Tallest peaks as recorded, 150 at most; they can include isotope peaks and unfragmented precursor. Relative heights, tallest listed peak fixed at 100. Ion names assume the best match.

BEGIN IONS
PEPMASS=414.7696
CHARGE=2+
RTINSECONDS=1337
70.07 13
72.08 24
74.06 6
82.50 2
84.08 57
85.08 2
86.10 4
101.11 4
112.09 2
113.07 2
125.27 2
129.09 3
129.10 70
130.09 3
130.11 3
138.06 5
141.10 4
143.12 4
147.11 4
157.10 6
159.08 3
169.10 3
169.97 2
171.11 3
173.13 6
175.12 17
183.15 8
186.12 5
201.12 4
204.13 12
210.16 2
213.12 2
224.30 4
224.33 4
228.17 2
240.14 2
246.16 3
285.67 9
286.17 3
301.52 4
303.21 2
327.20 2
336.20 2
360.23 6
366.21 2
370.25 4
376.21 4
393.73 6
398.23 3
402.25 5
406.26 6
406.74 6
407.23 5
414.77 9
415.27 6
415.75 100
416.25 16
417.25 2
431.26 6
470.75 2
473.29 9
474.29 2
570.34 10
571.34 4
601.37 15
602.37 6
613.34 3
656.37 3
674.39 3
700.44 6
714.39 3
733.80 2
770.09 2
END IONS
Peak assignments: 147.11: y1 | 204.13: y2 | 303.21: y3 | 360.23: y4 | 431.26: y5 | 601.37: y7 | 700.44: y8 | 228.17: b2 | 129.10: y1-H2O | 130.09: y1-NH3 | 186.12: y2-H2O | 210.16: b2-H2O | 101.11: a1 | 406.26: parent-NH3++ | 414.77: parent++ | 72.08: imm. V | 84.08: imm. K-NH3 | 86.10: imm. L/I | 85.08: imm. K-NH3 isotope | 130.11: y1-H2O isotope | 415.27: parent++ isotope | 602.37: y7 isotope
Likeliest peptide: KVGIAGVGK, probability 0.99
Mods: none | Precursor mass error: +2.1 ppm | Intensity explained: 44% | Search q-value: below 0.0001 | Observed mass: 827.525 Da

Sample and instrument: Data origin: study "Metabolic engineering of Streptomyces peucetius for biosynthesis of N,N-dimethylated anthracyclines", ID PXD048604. The sample analysed here came from Streptomyces peucetius subsp. caesius. Proteolytic enzyme: trypsin. Spectra from Q Exactive HF, fragmentation method HCD.